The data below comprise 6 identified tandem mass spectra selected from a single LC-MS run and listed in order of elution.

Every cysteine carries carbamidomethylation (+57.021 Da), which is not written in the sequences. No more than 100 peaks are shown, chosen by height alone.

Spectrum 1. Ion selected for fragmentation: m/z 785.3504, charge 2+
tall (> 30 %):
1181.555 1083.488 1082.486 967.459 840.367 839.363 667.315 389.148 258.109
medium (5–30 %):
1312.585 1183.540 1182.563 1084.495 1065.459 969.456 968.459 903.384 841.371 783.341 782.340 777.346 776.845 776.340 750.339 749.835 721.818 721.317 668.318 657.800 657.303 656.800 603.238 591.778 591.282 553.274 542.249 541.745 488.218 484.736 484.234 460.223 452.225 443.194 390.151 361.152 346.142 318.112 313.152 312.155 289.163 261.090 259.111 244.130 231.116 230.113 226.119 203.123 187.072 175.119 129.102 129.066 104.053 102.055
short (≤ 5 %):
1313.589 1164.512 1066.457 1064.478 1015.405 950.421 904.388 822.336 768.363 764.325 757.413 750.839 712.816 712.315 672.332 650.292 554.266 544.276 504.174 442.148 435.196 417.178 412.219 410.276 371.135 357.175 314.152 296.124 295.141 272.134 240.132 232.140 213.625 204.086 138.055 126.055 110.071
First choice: AGEMVDKGDNTYGGR
Confidence: 99%
Could also be: none close
Modified residues: none
Intensity explained: 89%
Protein match: Sterol carrier protein 2 (DPMN_105058, A0A9D4HAW7)
Peak annotations: 839.363 y8; 258.109 b3; 1082.486 y10; 967.459 y9; 1083.488 y10+i; 389.148 b4; 667.315 y6; 840.367 y8+i; 1181.555 y11; 968.459 y9+i; 1182.563 y11+i; 656.800 y12²⁺; 129.066 b2; 657.303 y12²⁺+i; 776.340 prec-H2O²⁺; 776.845 prec-H2O²⁺+i; 484.234 y9²⁺; 668.318 y6+i; 782.340 y7; 261.090 int(EM); 289.163 y3; 541.745 y10²⁺; 591.282 y11²⁺; 1084.495 y10+2i; 244.130 int(DK); 484.736 y9²⁺+i; 175.119 y1; 318.112 int(GEM); 749.835 y14²⁺; 777.346 prec-H2O²⁺+2i; 488.218 b5; 460.223 a5; 361.152 a4; 1065.459 y10-NH3; 187.072 int(GE); 452.225 y4; 553.274 y5; 841.371 y8+2i; 591.778 y11²⁺+i; 390.151 b4+i; 542.249 y10²⁺+i; 102.055 imm(E); 203.123 int(MV-CO); 259.111 b3+i; 750.339 y14²⁺+i; 603.238 b6; 104.053 imm(M); 1312.585 y12; 443.194 b9-H2O²⁺; 783.341 y7+i; 346.142 int(MVD); 721.317 y13²⁺; 903.384 b9; 657.800 y12²⁺+2i; 969.456 y9+2i; 721.818 y13²⁺+i; 231.116 int(MV); 230.113 a3; 1066.457 y10-NH3+i; 232.140 y2; 1313.589 y12+i; 822.336 y8-NH3; 650.292 y6-NH3; 712.816 y13-H2O²⁺+i; 272.134 y3-NH3; 712.315 y13-H2O²⁺; 435.196 y4-NH3; 904.388 b9+i; 417.178 int(GEMV); 750.839 y14²⁺+2i; 1064.478 y10-H2O; 764.325 y7-H2O; 371.135 b4-H2O

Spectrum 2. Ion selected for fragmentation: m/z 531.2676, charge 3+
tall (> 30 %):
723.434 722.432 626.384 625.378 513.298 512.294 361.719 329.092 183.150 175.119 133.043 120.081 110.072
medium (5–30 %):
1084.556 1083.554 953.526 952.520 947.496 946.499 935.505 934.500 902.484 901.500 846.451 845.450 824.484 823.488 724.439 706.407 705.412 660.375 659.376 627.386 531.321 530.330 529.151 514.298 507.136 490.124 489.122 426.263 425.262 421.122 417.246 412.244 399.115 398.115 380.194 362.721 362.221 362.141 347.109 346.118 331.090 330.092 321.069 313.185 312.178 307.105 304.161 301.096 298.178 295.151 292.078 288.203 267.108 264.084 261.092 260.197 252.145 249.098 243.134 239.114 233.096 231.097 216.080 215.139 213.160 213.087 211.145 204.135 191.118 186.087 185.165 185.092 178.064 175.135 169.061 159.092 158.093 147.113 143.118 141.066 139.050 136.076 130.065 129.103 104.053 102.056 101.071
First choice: LEHEHTWELLER
Confidence: 99%
Could also be: none close
Modified residues: none
Intensity explained: 16%
Peak annotations: 175.119 y1; 110.072 imm(H); 215.139 a2; 659.376 y5; 102.056 imm(E); 159.092 imm(W); 845.450 y6; 417.246 y3; 243.134 b2; 1084.556 y8+i; 946.499 y7; 660.375 y5+i; 1083.554 y8; 380.194 b3; 158.093 y1-NH3; 846.451 y6+i; 304.161 y2; 947.496 y7+i

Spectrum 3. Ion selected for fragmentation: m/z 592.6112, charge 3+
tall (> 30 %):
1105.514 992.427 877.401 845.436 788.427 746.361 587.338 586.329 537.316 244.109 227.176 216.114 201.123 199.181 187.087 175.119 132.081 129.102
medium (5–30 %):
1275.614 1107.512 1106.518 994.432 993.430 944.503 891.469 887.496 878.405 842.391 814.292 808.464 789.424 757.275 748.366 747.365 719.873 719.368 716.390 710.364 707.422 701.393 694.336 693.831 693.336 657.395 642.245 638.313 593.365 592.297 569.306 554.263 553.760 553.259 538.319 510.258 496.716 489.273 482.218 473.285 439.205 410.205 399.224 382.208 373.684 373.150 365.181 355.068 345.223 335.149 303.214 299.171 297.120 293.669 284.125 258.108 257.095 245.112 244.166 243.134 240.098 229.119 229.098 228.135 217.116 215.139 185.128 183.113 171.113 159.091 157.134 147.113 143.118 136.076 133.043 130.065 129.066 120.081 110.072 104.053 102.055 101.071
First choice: GWEQGLLDMCPGEKR
Confidence: 99%
Could also be: none close
Modified residues: only the fixed ones
Intensity explained: 48%
Protein match: peptidylprolyl isomerase (DPMN_182444, A0A9D4DE77)
Peak annotations: 586.329 y5; 244.109 b2; 216.114 a2; 175.119 y1; 992.427 y8; 877.401 y7; 587.338 y5+i; 746.361 y6; 1105.514 y9; 303.214 y2; 993.430 y8+i; 553.259 y9²⁺; 747.365 y6+i; 878.405 y7+i; 104.053 imm(M); 638.313 y11²⁺; 1106.518 y9+i; 133.043 imm(C(cam)); 693.831 y12-NH3²⁺; 102.055 imm(E); 299.171 int(QGL); 284.125 int(PGE); 159.091 imm(W); 553.760 y9²⁺+i; 245.112 b2+i; 496.716 y8²⁺; 994.432 y8+2i; 439.205 y7²⁺; 217.116 a2+i; 748.366 y6+2i; 1275.614 y11; 101.071 imm(Q); 569.306 y5-NH3; 1107.512 y9+2i; 694.336 y12-NH3²⁺+i; 293.669 y5²⁺; 373.684 y6²⁺; 554.263 y9²⁺+2i; 399.224 int(GLLD); 693.336 y12-H2O²⁺; 489.273 y4; 373.150 b3

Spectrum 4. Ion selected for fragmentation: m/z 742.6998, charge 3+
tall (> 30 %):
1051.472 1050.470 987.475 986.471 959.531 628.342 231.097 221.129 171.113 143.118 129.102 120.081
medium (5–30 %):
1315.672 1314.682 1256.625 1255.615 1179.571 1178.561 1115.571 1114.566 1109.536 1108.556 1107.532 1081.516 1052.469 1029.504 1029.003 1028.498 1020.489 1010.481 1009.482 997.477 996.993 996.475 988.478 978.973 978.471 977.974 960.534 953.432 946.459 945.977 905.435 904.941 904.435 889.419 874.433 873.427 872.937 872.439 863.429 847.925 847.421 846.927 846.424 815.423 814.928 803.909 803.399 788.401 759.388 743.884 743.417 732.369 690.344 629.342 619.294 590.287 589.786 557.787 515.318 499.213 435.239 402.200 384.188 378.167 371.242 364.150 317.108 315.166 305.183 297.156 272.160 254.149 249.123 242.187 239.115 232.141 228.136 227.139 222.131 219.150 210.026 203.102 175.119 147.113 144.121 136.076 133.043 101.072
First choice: GITFDSGGISIKPSANMDLM[Oxidation]R
Confidence: 90%
Could also be: GITFDSGGISIKPSANM[Oxidation]DLMR (prob. 5%)
Localization is not certain.
Modified residues: oxidation on M20
Intensity explained: 54%
Protein match: Cytosol aminopeptidase (DPMN_167154, A0A9D4IYI9)
Peak annotations (best match): 143.118 a2; 986.471 y9-CH4SO; 1050.470 y9; 987.475 y9-CH4SO+i; 171.113 b2; 120.081 imm(F); 1051.472 y9+i; 628.342 b13-H2O²⁺; 272.160 b3; 1114.566 y10-CH4SO; 254.149 b3-H2O; 904.435 y17²⁺; 1052.469 y9+2i; 872.439 y17-CH4SO²⁺; 988.478 y9-CH4SO+2i; 872.937 y17-CH4SO²⁺+i; 904.941 y17²⁺+i; 1178.561 y10; 175.119 y1; 315.166 int(SGGI); 435.239 y3; 364.150 int(TFD); 905.435 y17²⁺+2i; 1179.571 y10+i; 371.242 y3-CH4SO; 1314.682 y12-CH4SO; 589.786 y10²⁺; 1029.003 y19²⁺+i; 945.977 y18-CH4SO²⁺; 317.108 int(DSGG); 978.471 y18²⁺+i; 1115.571 y10-CH4SO+i; 1029.504 y19²⁺+2i; 228.136 int(GGI); 977.974 y18²⁺; 590.287 y10²⁺+i; 889.419 y8-CH4SO; 978.973 y18²⁺+2i; 953.432 y8; 803.399 y15²⁺; 557.787 y10-CH4SO²⁺; 1028.498 y19²⁺; 144.121 a2+i

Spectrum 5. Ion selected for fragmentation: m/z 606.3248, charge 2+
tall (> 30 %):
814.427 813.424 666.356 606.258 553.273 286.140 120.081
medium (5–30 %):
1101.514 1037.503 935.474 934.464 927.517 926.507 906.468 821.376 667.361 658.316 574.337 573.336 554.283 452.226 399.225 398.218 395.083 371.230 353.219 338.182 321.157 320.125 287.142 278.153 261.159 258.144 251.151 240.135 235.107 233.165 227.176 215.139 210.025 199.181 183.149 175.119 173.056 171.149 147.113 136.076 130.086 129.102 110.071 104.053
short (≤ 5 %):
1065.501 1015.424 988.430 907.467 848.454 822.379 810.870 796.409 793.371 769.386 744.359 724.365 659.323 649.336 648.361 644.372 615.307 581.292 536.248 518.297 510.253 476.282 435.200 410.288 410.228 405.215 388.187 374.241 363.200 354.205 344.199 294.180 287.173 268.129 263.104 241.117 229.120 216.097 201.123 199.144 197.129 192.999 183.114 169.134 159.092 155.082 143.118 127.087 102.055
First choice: GDLLFLTNYR
Confidence: 99%
Could also be: none close
Modified residues: none
Intensity explained: 54%
Protein match: Signal peptidase complex catalytic subunit SEC11 (DPMN_089316, A0A9D4QXB6)
Peak annotations: 813.424 y6; 666.356 y5; 286.140 b3; 814.427 y6+i; 120.081 imm(F); 553.273 y4; 926.507 y7; 136.076 imm(Y); 175.119 y1; 667.361 y5+i; 927.517 y7+i; 199.181 int(LL-CO); 258.144 a3; 233.165 int(LF-CO); 452.226 y3; 227.176 int(LL); 261.159 int(LF); 173.056 b2; 338.182 y2; 287.142 b3+i; 321.157 y2-NH3; 215.139 int(LT); 435.200 y3-NH3; 229.120 int(DL); 796.409 y6-NH3; 536.248 y4-NH3; 201.123 int(DL-CO); 197.129 int(LT-H2O); 649.336 y5-NH3; 216.097 int(TN); 268.129 b3-H2O; 374.241 int(LLF)
Probably mixed in: VVDFEKLDEYADTFK (3+, m/z 606.96): 147.113 y1; 199.144 b2; 294.180 y2; 510.253 y4; 581.292 y5; 744.359 y6; 988.430 y8; 1101.514 y9

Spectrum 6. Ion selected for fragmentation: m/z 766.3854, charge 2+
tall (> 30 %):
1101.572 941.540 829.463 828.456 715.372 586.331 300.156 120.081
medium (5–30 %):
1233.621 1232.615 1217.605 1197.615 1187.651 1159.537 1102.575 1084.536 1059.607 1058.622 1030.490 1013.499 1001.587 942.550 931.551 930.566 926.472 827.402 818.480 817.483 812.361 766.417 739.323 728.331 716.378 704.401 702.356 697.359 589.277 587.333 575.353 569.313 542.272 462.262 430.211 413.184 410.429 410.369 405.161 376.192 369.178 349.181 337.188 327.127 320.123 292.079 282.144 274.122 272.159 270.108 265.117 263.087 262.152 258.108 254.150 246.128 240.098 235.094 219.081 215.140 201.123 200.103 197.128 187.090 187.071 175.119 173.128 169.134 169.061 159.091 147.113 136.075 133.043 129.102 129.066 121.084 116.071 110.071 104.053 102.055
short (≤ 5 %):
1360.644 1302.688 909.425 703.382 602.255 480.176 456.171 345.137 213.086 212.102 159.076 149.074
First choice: EGIMCLIEPLNSR
Confidence: 99%
Could also be: none close
Modified residues: only the fixed ones
Intensity explained: 55%
Protein match: Putative hydroxypyruvate isomerase (DPMN_030410, A0A9D4RGC7)
Peak annotations: 586.331 y5; 828.456 y7; 715.372 y6; 1101.572 y9; 941.540 y8; 300.156 b3; 829.463 y7+i; 1232.615 y10; 1102.575 y9+i; 187.071 b2; 942.550 y8+i; 587.333 y5+i; 716.378 y6+i; 104.053 imm(M); 1233.621 y10+i; 175.119 y1; 292.079 int(MC); 405.161 int(IMC); 413.184 b4-H2O; 282.144 b3-H2O; 697.359 y6-H2O; 376.192 y3; 262.152 y2; 133.043 imm(C(cam)); 272.159 a3; 102.055 a1; 246.128 int(CL-CO); 274.122 int(CL); 1084.536 y9-NH3; 169.061 b2-H2O; 349.181 y6-H2O²⁺; 159.076 a2

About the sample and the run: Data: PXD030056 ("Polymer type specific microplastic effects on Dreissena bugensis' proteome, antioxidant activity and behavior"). The sample was prepared from Dreissena rostriformis bugensis. Sample conditions: material: digestive gland. The proteins were cleaved with trypsin. Measured on Q Exactive HF-X.